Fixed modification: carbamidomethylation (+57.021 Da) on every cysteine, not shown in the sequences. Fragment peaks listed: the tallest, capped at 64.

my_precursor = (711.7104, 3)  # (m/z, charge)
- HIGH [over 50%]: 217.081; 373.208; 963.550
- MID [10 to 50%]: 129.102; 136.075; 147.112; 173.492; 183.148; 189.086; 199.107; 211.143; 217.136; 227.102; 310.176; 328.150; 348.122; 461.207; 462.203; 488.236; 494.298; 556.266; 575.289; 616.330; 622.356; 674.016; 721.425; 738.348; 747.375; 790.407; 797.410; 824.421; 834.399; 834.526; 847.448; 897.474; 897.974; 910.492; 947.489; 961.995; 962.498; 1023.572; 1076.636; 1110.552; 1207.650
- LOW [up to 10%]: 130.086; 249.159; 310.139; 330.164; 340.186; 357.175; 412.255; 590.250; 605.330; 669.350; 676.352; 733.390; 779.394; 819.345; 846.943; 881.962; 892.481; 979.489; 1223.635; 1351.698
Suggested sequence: LPETIDLGALYLSMKDPEK
Chance of being right: 0.99
Modifications: none | Share of listed intensity explained: 53% | Cleavages seen: 16 of 18 | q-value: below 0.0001 | Order not shown by the fragments: G8-A9, P17-E18
Identified fragments:
- 129.102: y1-H2O
- 130.086: y1-NH3
- 136.075: Y immonium
- 147.112: y1
- 183.148: a2
- 211.143: b2
- 310.139: int(PET-H2O)
- 328.150: int(PET)
- 330.164: int(TID)
- 340.186: b3
- 357.175: int(DLGA)
- 373.208: y3
- 462.203: int(SMKD)
- 488.236: y4
- 556.266: int(PETID)
- 616.330: y5
- 669.350: b6
- 674.016: y18+++
- 676.352: y12++
- 747.375: y6
- 790.407: y14++
- 834.399: y7
- 846.943: y15++
- 847.448: y15++ isotope
- 892.481: b9-H2O
- 897.474: y16++
- 897.974: y16++ isotope
- 910.492: b9
- 947.489: y8
- 961.995: y17++
- 962.498: y17++ isotope
- 1023.572: b10
- 1110.552: y9
- 1223.635: y10
- 1351.698: y12

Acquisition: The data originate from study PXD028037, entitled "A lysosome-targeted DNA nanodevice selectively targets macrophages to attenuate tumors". Sample from Mus musculus. The digestion used trypsin. MS2 spectra: HCD, acquired on Orbitrap Fusion Lumos.